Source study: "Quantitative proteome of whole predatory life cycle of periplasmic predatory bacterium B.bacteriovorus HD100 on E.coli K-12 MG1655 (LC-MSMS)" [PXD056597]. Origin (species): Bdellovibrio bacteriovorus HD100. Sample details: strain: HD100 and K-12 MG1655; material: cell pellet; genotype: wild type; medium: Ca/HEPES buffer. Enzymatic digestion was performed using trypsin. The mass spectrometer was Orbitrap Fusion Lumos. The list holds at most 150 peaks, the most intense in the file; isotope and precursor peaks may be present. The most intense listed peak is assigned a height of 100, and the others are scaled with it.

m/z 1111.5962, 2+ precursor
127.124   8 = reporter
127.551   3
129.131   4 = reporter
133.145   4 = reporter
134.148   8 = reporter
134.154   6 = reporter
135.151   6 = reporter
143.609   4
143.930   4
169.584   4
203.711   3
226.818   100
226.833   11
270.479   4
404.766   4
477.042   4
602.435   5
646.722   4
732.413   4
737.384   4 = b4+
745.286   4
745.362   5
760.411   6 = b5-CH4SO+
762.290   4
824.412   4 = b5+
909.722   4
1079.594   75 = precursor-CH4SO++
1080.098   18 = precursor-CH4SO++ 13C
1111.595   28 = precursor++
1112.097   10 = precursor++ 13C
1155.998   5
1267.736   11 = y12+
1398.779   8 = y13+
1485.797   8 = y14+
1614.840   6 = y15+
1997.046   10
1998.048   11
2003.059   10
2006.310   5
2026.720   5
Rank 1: (tmtpro)-GM(ox)VESMPLLALQELTGGR
Certainty: 60%
Neutral mass: 2221.178 Da